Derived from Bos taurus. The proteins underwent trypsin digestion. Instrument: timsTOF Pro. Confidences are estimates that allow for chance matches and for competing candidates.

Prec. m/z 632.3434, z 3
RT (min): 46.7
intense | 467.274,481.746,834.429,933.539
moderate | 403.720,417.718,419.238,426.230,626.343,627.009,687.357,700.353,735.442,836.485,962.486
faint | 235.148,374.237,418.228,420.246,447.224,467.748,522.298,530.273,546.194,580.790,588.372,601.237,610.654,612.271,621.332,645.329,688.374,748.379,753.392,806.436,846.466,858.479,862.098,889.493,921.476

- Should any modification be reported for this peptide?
  No, nothing to report.

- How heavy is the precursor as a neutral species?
  It is 1894.008 Da, since (m/z − 1.00728) × 3 gives that value.

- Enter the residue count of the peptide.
  A total of 17 residues.

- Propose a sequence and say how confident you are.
  YVRPGGGFQPTFTLVQK 0.99

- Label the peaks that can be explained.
  235.148 = a2 | 374.237 = y3 | 417.718 = b8++ | 419.238 = b3 | 447.224 = int PTFT | 467.274 = y8++ | 481.746 = b9++ | 522.298 = y9-H2O++ | 530.273 = b10++ | 580.790 = b11++ | 588.372 = y5 | 626.343 = parent-H2O+++ | 645.329 = b12-H2O++ | 687.357 = b7 | 735.442 = y6 | 806.436 = a8 | 834.429 = b8 | 836.485 = y7 | 933.539 = y8 | 962.486 = b9

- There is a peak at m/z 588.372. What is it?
  The peak at m/z 588.372 is y5: the last 5 residues (TLVQK), charge 1+.

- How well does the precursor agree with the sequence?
  The expected m/z is 632.3440, making the error -0.9 ppm.

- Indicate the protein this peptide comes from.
  Glutathione peroxidase (GPX2, A0AAA9SE35), residues 87 to 103.